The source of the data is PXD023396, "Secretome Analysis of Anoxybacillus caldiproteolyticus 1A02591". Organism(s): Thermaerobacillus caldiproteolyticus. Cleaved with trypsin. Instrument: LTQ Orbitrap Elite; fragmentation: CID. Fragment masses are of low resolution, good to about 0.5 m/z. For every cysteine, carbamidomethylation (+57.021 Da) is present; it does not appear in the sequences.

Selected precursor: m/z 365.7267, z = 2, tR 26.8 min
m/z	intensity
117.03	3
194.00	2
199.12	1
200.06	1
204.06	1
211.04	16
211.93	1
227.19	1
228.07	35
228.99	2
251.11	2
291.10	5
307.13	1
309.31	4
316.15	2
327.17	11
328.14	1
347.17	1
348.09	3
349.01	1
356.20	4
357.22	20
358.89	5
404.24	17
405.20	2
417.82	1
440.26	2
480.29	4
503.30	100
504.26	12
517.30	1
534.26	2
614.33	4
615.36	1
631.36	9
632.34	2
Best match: VQVISGK, probability 99%
Modified residues: none
Theoretical neutral mass: 729.4385 Da
Error: +0.5 ppm
Explained intensity: 78%
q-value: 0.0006
Source protein: Large ribosomal subunit protein uL24 (rplX, A0A7V9Z9W8)
Protein positions: 9-15
Measured neutral mass: 729.439 Da
Fragment ions:
y5: 503.30
b2: 228.07
y4: 404.24
b2-NH3: 211.04
y5 13C: 504.26
b3: 327.17
y6: 631.36
y3: 291.10
y6-NH3: 614.33
b3-H2O: 309.31
y6^2: 316.15
b4: 440.26
y4 13C: 405.20
y6 13C: 632.34
y6-NH3 13C: 615.36